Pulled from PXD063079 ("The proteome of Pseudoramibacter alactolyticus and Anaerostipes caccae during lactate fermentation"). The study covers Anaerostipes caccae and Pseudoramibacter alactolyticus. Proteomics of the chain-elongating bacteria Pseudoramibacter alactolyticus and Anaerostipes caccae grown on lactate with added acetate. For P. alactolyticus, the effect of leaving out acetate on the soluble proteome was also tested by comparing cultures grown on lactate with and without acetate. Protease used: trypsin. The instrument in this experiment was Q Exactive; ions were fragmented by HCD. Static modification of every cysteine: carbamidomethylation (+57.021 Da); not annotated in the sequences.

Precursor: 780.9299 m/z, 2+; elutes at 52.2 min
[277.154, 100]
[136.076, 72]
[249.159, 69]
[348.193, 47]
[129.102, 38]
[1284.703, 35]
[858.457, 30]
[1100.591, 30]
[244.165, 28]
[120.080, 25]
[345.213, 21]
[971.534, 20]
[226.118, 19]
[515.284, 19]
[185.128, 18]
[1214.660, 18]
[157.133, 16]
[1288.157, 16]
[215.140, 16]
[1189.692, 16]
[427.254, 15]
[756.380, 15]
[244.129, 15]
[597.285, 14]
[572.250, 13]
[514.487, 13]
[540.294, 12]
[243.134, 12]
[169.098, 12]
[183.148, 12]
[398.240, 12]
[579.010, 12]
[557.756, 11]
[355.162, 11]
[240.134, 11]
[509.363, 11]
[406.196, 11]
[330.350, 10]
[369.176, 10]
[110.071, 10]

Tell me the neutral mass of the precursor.
The calculation (m/z − 1.00728) × 2 returns 1559.845 Da.

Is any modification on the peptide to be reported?
No, nothing to report.

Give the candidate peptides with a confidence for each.
YLAIELEEALATPK
Estimated confidence: secure

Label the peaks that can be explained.
129.102 y1-H2O; 136.076 Y immonium; 157.133 internal LA-CO; 185.128 internal LA; 215.140 internal IE-CO; 243.134 internal IE; 244.165 y2; 249.159 a2; 277.154 b2; 345.213 y3; 348.193 b3; 398.240 y4-H2O; 427.254 internal LAIE; 858.457 y8; 971.534 y9; 1100.591 y10; 1284.703 y12

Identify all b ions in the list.
b2 and b3.

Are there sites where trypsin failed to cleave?
Missed sites: 0.

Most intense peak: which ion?
The annotation at m/z 277.154 is b2, which stands for the first 2 residues (YL), charge 1+.

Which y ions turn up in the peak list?
y2, y3, y8, y9, y10 and y12.